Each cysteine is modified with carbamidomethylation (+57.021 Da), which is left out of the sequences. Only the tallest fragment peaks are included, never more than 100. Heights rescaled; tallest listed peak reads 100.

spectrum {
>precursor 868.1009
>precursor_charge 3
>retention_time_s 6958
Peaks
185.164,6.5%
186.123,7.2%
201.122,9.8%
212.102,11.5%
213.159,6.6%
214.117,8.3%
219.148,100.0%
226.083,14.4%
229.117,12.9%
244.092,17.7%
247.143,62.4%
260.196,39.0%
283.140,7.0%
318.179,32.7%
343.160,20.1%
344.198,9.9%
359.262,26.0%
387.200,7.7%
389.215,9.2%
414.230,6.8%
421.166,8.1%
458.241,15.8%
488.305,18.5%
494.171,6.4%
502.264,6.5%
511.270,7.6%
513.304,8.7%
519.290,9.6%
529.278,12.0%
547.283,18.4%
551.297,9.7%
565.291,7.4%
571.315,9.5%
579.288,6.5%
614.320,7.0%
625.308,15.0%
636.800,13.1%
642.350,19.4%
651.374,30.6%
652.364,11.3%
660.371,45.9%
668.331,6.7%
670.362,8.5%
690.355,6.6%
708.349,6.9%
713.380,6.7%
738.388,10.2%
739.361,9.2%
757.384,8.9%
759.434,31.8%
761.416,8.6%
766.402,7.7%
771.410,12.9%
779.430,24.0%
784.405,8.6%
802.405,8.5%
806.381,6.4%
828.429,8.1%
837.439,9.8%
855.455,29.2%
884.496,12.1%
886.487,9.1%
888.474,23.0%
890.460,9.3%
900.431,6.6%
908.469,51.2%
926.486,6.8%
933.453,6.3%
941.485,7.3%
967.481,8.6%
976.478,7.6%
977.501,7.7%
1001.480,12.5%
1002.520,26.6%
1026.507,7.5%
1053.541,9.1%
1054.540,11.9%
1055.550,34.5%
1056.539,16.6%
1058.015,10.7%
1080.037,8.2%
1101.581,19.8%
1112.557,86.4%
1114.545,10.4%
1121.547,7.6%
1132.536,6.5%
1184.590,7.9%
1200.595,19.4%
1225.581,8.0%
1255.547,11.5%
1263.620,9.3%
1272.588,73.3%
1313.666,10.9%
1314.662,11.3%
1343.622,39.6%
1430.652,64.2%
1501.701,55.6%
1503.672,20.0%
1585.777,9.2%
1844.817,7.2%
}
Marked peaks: 219.148: a2; 1112.557: y9; 1272.588: y10; 1430.652: y12; 247.143: b2; 1501.701: y13; 908.469: y7; 660.371: b7; 1343.622: y11; 260.196: y2; 1055.550: y8; 318.179: b3; 759.434: b8; 651.374: y5; 1002.520: b10; 359.262: y3; 779.430: y6; 888.474: b9; 343.160: internal VEN; 1101.581: b11; 642.350: b7-H2O; 488.305: y4; 547.283: b6; 244.092: internal EN; 458.241: b5-H2O; 226.083: internal EN-H2O; 636.800: y10²⁺; 229.117: internal VE; 529.278: b6-H2O; 1255.547: y10-NH3; 1314.662: b14-NH3+i; 1313.666: b14-NH3; 201.122: internal VE-CO; 519.290: a6; 890.460: y7-H2O; 389.215: b4; 761.416: y6-H2O; 214.117: internal NV; 186.123: internal NV-CO; 213.159: internal LV; 185.164: internal LV-CO; 494.171: internal CGFE
Likeliest peptide: FVAASALVENVASACGFEQYEVLK, probability 99%
Modified residues: only the fixed ones; Formula: C117H180N28O37S; Theoretical neutral mass: 2601.2785 Da; Mass error: +0.9 ppm; Matched intensity: 68%; Bonds covered: 20 of 23; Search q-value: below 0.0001; Protein's organism: Bacillus atrophaeus; Residues the ladder does not order: F1-V2, S5-A6, L23-K24

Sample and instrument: The analysed material came from Bacillus atrophaeus ATCC 9372. Recorded for this sample: strain: ATCC 9372; material: spores; extract: SDS-PAGE single band, trypsin digest. The protease here was trypsin. Run on Q Exactive HF.